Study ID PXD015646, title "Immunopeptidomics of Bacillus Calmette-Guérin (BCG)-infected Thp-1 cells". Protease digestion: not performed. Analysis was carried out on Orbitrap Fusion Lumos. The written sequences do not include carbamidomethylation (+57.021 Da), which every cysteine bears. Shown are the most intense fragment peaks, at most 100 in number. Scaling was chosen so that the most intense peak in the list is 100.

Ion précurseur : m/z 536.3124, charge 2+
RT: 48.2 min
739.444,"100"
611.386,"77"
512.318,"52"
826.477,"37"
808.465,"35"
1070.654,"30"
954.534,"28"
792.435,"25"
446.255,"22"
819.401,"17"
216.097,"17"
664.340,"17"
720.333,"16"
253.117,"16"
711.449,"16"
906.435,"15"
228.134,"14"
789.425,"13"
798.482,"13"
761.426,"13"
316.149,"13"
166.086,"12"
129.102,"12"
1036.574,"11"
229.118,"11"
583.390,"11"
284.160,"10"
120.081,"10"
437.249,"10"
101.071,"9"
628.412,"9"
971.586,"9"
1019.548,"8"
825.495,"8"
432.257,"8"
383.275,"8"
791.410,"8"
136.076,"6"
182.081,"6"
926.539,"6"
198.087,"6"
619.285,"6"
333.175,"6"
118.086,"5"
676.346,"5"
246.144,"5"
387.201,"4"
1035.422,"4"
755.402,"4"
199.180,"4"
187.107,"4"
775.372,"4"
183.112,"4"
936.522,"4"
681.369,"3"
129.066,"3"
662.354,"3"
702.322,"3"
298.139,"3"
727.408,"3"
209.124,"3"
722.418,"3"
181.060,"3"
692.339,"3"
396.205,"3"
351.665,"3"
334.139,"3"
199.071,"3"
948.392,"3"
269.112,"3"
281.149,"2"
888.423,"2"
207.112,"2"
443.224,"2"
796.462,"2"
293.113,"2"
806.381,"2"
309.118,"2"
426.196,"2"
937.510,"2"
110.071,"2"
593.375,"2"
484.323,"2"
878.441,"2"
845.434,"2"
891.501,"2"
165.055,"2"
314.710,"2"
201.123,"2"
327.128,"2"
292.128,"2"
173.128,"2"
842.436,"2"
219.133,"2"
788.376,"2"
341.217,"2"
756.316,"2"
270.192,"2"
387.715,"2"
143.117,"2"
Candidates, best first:
* RLLEVQSQV (confidence 99%)
PTMs: none
Molecular formula: C46H82N14O15
Error: +1.7 ppm
Share of listed intensity explained: 52%
Cleavages seen: 7 of 8
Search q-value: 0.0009
Peak annotations:
mz,ion
101.07,imm Q
118.09,y1
198.09,int(QS-H2O)
216.10,int(QS)
228.13,y2-H2O
229.12,y2-NH3
246.14,y2
270.19,b2
316.15,y3-NH3
333.18,y3
383.28,b3
443.22,y4-H2O
484.32,a4
512.32,b4
583.39,a5
593.38,b5-H2O
611.39,b5
711.45,a6
722.42,b6-NH3
739.44,b6
798.48,a7
808.47,b7-H2O
826.48,b7
926.54,a8
936.52,b8-H2O
937.51,b8-NH3
954.53,b8